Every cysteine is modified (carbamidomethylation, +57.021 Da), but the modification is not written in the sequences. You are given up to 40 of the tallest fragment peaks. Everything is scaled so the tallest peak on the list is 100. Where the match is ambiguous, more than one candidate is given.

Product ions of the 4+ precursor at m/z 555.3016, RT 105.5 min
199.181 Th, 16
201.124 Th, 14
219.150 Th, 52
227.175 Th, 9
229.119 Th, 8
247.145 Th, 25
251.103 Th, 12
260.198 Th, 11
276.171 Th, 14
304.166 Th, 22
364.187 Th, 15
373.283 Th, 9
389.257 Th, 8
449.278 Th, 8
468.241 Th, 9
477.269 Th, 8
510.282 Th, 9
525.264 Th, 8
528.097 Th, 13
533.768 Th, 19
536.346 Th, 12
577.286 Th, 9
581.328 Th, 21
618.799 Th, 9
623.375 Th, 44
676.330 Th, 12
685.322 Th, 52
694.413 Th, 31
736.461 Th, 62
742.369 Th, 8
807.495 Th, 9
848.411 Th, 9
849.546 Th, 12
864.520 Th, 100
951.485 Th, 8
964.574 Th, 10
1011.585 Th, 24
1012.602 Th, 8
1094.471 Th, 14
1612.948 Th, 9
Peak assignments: [(260.198, "y2 +IK"), (373.283, "y3 +L"), (536.346, "y4 +Y"), (623.375, "y5 +S"), (736.461, "y6 +I"), (849.546, "y7 +I"), (964.574, "y8 +D"), (276.171, "b2 +KF"), (510.282, "b4 +PH"), (533.768, "b9++"), (577.286, "b10++ +S"), (685.322, "b12++ +TD"), (618.799, "b11-H2O++"), (364.187, "internal ISY"), (477.269, "internal IISY")]
Candidates:
1. KFPHVLNDDSTDIISYLIK (confidence 99%)
Chemical formula: C102H160N24O31 | Calculated mass: 2217.1681 Da | Explained intensity: 39% | Cleavages seen: 11 of 18 | From protein: Sister chromatid cohesion protein PDS5 (PDS5, Q04264) | Neutral mass: 2217.177 Da

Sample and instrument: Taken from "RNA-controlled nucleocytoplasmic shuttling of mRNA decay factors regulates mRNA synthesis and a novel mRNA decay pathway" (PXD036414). In terms of species, the sample is from Saccharomyces cerevisiae. The study asks how nucleocytoplasmic shuttling of the yeast mRNA decay factor Xrn1, imported by the karyopherin Kap120 through two nuclear localization sequences, controls mRNA synthesis and decay. Proteomics runs profile the interactome of FLAG-tagged Xrn1 purified from yeast. Experimental condition: treatment: anti-FLAG pull-down (bait Xrn1-FLAG); extract: SDS-PAGE in-gel tryptic digest. Cleaved with trypsin. Instrument: Q Exactive; fragmentation: HCD.